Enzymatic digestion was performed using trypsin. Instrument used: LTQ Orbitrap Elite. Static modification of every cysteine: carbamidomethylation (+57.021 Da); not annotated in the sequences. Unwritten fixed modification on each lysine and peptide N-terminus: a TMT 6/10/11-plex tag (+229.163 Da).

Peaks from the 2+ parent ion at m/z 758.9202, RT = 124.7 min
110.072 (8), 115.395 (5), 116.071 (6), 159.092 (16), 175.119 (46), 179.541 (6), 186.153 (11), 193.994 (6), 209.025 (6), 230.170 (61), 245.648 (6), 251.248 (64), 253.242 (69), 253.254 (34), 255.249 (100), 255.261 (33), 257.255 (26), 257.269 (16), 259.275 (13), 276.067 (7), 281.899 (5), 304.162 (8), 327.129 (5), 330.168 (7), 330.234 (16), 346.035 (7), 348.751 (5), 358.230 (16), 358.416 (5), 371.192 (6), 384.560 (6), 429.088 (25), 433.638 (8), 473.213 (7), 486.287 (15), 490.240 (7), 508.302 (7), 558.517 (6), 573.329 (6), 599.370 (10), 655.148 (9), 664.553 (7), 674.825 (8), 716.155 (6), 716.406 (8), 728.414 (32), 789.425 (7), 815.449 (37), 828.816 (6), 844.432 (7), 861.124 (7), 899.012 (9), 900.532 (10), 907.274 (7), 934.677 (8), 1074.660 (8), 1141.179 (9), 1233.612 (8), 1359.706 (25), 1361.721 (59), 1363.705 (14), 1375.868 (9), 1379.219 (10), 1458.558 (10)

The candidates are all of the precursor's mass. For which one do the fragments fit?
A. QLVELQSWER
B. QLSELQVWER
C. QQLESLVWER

C, which is QQLESLVWER.

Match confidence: almost certain
What each peak is: y1 = 175.119, y2 = 304.162, y3 = 490.240, y6 = 789.425, b1 = 358.230, b2 = 486.287, b3 = 599.370, b4 = 728.414, b5 = 815.449, y3-NH3 = 473.213, a1 = 330.234, internal-LES = 330.168, internal-QLE = 371.192, Imm-W = 159.092, intact tag = 230.170